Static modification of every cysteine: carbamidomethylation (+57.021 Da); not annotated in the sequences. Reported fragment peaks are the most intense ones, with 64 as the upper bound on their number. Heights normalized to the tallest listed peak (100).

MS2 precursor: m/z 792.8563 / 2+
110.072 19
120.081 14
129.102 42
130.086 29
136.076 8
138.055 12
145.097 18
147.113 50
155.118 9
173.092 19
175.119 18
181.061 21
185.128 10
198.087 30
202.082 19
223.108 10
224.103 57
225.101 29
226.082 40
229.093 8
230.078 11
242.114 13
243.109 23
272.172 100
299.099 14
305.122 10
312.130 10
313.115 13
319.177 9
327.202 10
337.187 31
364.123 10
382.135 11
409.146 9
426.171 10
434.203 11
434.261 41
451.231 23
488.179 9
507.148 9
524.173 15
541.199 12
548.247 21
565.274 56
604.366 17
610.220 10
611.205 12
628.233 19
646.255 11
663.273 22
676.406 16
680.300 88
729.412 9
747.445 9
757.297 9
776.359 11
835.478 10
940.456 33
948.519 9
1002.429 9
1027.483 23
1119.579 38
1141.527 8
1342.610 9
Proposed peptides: {"QNSNNSFIDNNW(kyn)K": "90%"}
Monoisotopic mass: 1583.6964 Da
Share of listed intensity explained: 53%
Neutral mass: 1583.698 Da
Residues the ladder does not order: Q1-N2, S3-N4, F7-I8
Ion assignments: 147.113 is y1 +K, 337.187 is y2 +W(kyn), 451.231 is y3 +N, 565.274 is y4 +N, 680.300 is y5 +D, 940.456 is y7 +FI, 1027.483 is y8 +S, 1141.527 is y9 +N, 1342.610 is y11 +SN, 243.109 is b2 +QN, 129.102 is y1-H2O, 130.086 is y1-NH3, 319.177 is y2-H2O, 434.203 is y3-NH3, 548.247 is y4-NH3, 663.273 is y5-NH3, 776.359 is y6-NH3, 225.101 is b2-H2O, 226.082 is b2-NH3, 312.130 is b3-H2O, 313.115 is b3-NH3, 426.171 is b4-H2O, 541.199 is b5-NH3, 628.233 is b6-NH3, 1002.429 is b9-H2O, 202.082 is internal-NS, 229.093 is internal-NN, 230.078 is internal-DN, 305.122 is internal-NW(kyn), 120.081 is Imm-F

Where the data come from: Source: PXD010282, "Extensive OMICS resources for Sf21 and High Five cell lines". The study's record names Spodoptera frugiperda and Trichoplusia ni. Proteogenomic resource study building genome assemblies and gene predictions for the insect cell lines Sf21 (Spodoptera frugiperda) and High Five (Trichoplusia ni). Deep proteomes of each cell line were acquired to validate predicted genes; there is no experimental treatment. The proteins underwent trypsin digestion. Where isotope peaks gave a fragment's charge, it was converted to its singly charged m/z.